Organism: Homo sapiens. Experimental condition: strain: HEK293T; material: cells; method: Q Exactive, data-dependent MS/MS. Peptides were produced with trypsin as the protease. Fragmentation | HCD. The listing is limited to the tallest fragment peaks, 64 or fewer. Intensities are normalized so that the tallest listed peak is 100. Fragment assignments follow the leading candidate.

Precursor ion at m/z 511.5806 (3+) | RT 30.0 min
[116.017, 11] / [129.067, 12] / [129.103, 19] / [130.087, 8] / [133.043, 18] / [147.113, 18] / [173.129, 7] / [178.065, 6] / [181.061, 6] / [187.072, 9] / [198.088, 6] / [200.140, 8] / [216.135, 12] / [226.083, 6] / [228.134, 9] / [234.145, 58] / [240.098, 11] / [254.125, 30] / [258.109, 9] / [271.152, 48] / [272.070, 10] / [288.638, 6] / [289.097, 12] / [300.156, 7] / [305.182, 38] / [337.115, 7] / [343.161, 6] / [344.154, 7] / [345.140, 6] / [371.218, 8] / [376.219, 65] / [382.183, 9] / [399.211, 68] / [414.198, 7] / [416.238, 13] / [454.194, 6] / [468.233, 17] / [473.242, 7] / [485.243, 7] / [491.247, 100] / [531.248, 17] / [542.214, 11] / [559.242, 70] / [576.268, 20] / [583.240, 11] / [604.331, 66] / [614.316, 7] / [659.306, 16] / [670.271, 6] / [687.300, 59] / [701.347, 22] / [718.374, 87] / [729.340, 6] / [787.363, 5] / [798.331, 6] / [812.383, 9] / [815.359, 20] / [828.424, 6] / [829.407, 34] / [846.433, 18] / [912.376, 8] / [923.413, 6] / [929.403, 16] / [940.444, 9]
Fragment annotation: 147.11: y1+ +K | 234.15: y2+ +S | 305.18: y3+ +A | 376.22: y4+ +A | 491.25: y5+ +D | 604.33: y6+ +L | 718.37: y7+ +N | 846.43: y8+ +Q | 271.15: b2+ +NR | 399.21: b3+ +Q | 559.24: b4+ +C[Carbamidomethyl] | 687.30: b5+ +Q | 344.15: b5++ | 815.36: b6+ +Q | 929.40: b7+ +N | 129.10: y1-H2O+ | 130.09: y1-NH3+ | 216.14: y2-H2O+ | 701.35: y7-NH3+ | 828.42: y8-H2O+ | 829.41: y8-NH3+ | 254.13: b2-NH3+ | 382.18: b3-NH3+ | 542.21: b4-NH3+ | 670.27: b5-NH3+ | 798.33: b6-NH3+ | 912.38: b7-NH3+ | 371.22: a3+ | 531.25: a4+ | 659.31: a5+ | 787.36: a6+ | 187.07: int DA | 200.14: int NL-CO | 228.13: int NL | 258.11: int DAA | 289.10: int QC[Carbamidomethyl] | 300.16: int LDA | 343.16: int NLD | 345.14: int DAAS | 414.20: int NLDA | 133.04: immonium C(cam)
Call: NRQC[Carbamidomethyl]QQNLDAASK
P(correct): 99%
Mods: carbamidomethylation on C4 | Formula: C59H101N23O23S | Error: +2.5 ppm | Cleavages seen: 11 of 12 | Species: Homo sapiens | Measured neutral mass: 1531.720 Da